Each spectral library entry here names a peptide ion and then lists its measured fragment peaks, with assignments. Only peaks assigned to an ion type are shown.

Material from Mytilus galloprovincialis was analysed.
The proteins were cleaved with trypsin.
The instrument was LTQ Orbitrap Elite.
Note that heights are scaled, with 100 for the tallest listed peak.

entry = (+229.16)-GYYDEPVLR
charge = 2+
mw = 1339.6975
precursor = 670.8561
[102.055, 4] imm(E)
[112.087, 4] imm(R-17)
[136.076, 17] imm(Y)
[158.093, 6] y1-17
[169.134, 12] int. PV-28
[175.119, 50] y1
[197.129, 13] int. PV
[230.171, 25] intact tag
[271.177, 15] y2-17
[288.203, 7] y2
[370.246, 3] y3-17
[422.261, 10] a2
[450.256, 9] b2
[467.297, 11] y4-17
[484.325, 56] y4
[585.325, 7] a3
[595.356, 7] y5-18
[613.319, 17] b3
[613.367, 61] y5
[728.346, 100] b4
[829.395, 31] a5
[857.389, 90] b5
[954.441, 12] b6
[1053.508, 13] b7
Assignment confidence: very strong

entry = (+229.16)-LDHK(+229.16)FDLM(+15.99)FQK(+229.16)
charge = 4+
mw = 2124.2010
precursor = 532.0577
[104.053, 14] imm(M)
[110.071, 36] imm(H)
[120.081, 14] imm(F)
[230.170, 100] intact tag
[315.259, 5] a1
[343.253, 4] b1
[376.276, 34] y1
[458.281, 60] b2
[504.334, 65] y2
[620.359, 10] int. K(+229.16)FD
[757.426, 7] y8-17(2+)
[798.438, 11] y4
[1214.693, 23] b6
Assignment confidence: very strong

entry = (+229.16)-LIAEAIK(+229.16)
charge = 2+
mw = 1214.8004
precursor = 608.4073
[230.170, 100] intact tag
[315.259, 39] a1
[343.253, 61] b1
[376.275, 48] y1
[428.344, 4] a2
[456.338, 23] b2
[489.359, 25] y2
[499.382, 4] a3
[527.377, 18] b3
[560.397, 25] y3
[628.421, 12] a4
[656.417, 48] b4
[689.439, 28] y4
[699.459, 4] a5
[727.456, 50] b5
[760.476, 49] y5
[840.536, 16] b6
[873.558, 39] y6
Assignment confidence: very strong

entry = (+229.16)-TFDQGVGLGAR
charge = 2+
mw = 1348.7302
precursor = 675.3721
[101.071, 7] imm(Q)
[120.081, 8] imm(F)
[175.119, 48] y1
[230.170, 90] intact tag
[286.151, 17] y3-17
[303.178, 7] y3
[303.223, 18] a1
[331.218, 18] b1
[416.260, 4] y4
[456.257, 7] y5-17
[473.283, 9] y5
[593.313, 62] b3
[629.374, 17] y7
[693.376, 6] a4
[721.373, 16] b4
[740.403, 14] y8-17
[757.432, 100] y8
[778.394, 60] b5
[849.467, 24] a6
[872.461, 22] y9
[877.464, 18] b6
[934.483, 54] b7
[1019.519, 26] y10
[1047.563, 12] b8
[1104.583, 7] b9
Assignment confidence: very strong

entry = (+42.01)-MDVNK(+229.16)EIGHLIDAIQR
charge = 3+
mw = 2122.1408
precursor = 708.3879
[104.053, 20] imm(M)
[110.071, 78] imm(H)
[146.063, 16] a1
[167.093, 22] int. GH-28
[174.058, 43] b1
[175.119, 17] y1
[195.088, 17] int. GH
[230.170, 49] intact tag
[289.086, 30] b2
[308.173, 20] int. IGH
[487.298, 89] y4
[601.349, 25] int. NK(+229.16)E
[602.322, 37] y5
[715.407, 72] y6
[828.488, 55] y7
[859.450, 33] b5
[965.548, 28] y8
[988.495, 35] b6
[1022.577, 100] y9
[1135.656, 35] y10
[1158.599, 53] b8
Assignment confidence: very strong